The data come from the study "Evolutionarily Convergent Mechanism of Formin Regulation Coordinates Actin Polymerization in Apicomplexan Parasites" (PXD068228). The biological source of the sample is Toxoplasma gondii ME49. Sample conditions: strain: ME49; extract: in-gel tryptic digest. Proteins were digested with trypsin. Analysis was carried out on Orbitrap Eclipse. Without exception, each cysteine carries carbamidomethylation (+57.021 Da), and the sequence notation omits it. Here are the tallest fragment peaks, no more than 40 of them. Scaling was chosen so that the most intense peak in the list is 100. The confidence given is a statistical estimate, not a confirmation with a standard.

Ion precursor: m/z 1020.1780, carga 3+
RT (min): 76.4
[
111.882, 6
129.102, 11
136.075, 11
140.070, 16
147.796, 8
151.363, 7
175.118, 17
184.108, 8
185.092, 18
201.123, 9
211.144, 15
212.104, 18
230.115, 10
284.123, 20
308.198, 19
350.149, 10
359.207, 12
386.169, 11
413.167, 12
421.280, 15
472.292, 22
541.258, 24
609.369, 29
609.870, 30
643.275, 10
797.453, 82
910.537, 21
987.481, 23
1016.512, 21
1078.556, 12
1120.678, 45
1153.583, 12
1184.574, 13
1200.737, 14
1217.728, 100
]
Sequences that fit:
1. QTPADEKPATCPSSENQPPLLPVELPSR 90%
Modified residues: only the fixed ones | Molecular formula: C131H212N36O46S | Monoisotopic mass: 3057.5077 Da | Mass error: +1.5 ppm | Share of listed intensity explained: 70% | From protein: RNA pseudouridine synthase superfamily protein (TGME49_306660, S8EVM2) | Position in protein: 5191-5218 | Neutral mass: 3057.512 Da | Residues the ladder does not order: Q1-T2, P3-Q17, P19-L20, P22-E24, P26-S27
Ion assignments: 175.118 is y1, 185.092 is internal-PS, 211.144 is internal-PL, 212.104 is b2-H2O, 230.115 is b2, 284.123 is internal-PAD, 308.198 is internal-PPL, 359.207 is y3, 413.167 is internal-PADE, 421.280 is internal-PPLL, 472.292 is y4, 609.369 is y11++, 609.870 is y11++ iso1, 643.275 is internal-PSSENQ, 797.453 is y7, 910.537 is y8, 1120.678 is y10, 1217.728 is y11